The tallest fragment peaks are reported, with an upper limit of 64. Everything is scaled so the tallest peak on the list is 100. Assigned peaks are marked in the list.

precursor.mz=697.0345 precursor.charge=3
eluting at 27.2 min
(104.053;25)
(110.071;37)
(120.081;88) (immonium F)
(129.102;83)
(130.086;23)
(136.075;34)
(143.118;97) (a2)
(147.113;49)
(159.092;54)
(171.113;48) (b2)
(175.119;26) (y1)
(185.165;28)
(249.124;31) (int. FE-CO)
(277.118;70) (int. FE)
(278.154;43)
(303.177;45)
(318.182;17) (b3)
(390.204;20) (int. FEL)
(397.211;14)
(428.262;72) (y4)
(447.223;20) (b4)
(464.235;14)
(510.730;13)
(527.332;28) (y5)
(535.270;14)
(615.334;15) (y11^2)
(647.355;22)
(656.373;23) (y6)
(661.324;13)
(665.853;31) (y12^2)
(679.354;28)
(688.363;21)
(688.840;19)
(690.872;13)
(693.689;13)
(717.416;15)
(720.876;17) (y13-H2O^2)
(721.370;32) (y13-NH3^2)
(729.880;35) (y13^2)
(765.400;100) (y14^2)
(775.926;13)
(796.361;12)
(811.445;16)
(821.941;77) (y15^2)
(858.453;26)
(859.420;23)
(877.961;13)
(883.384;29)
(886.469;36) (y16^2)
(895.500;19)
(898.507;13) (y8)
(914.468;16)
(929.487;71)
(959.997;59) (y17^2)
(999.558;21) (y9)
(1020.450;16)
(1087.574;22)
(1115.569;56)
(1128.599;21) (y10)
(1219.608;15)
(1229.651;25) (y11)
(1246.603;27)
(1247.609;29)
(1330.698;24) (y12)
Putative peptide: AVFELAQTTETNKEVPGVR
Reliability: confident
Modifications: none
Calculated mass: 2088.0851 Da
Matched intensity: 51%
Backbone bonds with an ion: 14 of 18
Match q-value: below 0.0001
Order not fixed by the main ion series: A1-V2, N12-K13, P16-V18
Probable second peptide in the scan: IIRMNTEAWMK [z=2] - y1 147.113, y2 278.154, y3 464.235, y4 535.270, b7 858.453, b8 929.487, b9 1115.569, b10 1246.603

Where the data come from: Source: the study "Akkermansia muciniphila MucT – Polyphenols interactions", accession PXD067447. Organism of origin: Akkermansia muciniphila ATCC BAA-835. Experimental condition: strain: MucT (ATCC BAA-835); material: cells; medium: basal medium; treatment: vehicle control; time: 12 h. Proteins were subjected to digestion with trypsin. Fragment spectra were generated by HCD and measured on Orbitrap Exploris 480.